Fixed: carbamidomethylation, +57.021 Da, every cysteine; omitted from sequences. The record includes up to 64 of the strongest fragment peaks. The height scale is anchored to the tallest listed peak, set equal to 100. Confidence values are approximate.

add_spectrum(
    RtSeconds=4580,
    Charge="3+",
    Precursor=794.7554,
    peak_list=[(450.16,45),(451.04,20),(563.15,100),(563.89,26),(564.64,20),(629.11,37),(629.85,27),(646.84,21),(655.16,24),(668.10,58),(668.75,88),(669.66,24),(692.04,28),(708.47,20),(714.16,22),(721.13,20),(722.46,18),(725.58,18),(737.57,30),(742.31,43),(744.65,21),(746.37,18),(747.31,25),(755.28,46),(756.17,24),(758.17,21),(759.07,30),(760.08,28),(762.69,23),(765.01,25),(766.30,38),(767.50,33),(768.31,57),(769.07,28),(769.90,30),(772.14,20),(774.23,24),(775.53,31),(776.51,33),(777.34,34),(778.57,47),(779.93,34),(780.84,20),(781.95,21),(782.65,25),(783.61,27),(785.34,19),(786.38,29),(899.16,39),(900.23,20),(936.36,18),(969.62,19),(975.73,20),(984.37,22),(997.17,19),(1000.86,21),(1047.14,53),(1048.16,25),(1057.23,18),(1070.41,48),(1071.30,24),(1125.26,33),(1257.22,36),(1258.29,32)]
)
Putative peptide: DQPELHTLLPLPEPCIIPGSR
Certainty: 90%
Mods: only the fixed ones; Molecular formula: C106H172N28O32S; Measured neutral mass: 2381.244 Da
Identified fragments: 899.16 [y(8)+], 450.16 [y(8)++], 1125.26 [y(10)+], 563.15 [y(10)++], 668.10 [y(12)++], 1070.41 [y(19)++], 1047.14 [b(9)+], 1257.22 [b(11)+], 629.11 [b(11)++], 742.31 [b(13)++], 1048.16 [b(9)+ isotope], 1258.29 [b(11)+ isotope]

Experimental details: Cleavage enzyme: trypsin. These are CID spectra. Fragment tolerance: 0.5 m/z.